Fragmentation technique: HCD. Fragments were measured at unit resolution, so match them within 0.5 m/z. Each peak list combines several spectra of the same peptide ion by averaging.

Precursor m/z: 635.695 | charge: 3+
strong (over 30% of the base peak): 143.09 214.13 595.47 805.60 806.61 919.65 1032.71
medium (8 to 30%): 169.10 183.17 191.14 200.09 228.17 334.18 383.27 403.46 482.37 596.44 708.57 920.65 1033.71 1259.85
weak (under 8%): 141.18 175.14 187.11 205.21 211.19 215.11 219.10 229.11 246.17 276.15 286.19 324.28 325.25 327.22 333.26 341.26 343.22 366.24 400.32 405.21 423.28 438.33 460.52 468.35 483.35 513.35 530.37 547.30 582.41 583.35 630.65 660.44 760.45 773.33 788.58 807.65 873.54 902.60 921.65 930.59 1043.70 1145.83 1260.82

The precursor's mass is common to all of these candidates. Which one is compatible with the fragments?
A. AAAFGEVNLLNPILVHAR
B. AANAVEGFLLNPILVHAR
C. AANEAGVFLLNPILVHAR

The answer is AAAFGEVNLLNPILVHAR, option A. Matching the b and y ions to the spectrum gives 20 for A, 15 for B and 15 for C.

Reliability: 99%
Identified fragments:
m/z 805.60: y7
m/z 919.65: y8
m/z 806.61: y7 M+1
m/z 595.47: y5
m/z 143.09: b2
m/z 1032.71: y9
m/z 214.13: b3
m/z 920.65: y8 M+1
m/z 482.37: y4
m/z 383.27: y3
m/z 403.46: y7²⁺
m/z 1033.71: y9 M+1
m/z 596.44: y5 M+1
m/z 1259.85: y11
m/z 708.57: y6
m/z 228.17: y2-H2O
m/z 1145.83: y10
m/z 175.14: y1
m/z 246.17: y2
m/z 1260.82: y11 M+1
m/z 333.26: a4
m/z 366.24: y3-NH3
m/z 873.54: b9
m/z 483.35: y4 M+1
m/z 547.30: b6
m/z 460.52: y8²⁺
m/z 902.60: y8-NH3
m/z 760.45: b8
m/z 400.32: b5-H2O
m/z 788.58: y7-NH3
m/z 630.65: y11²⁺
m/z 343.22: b4-H2O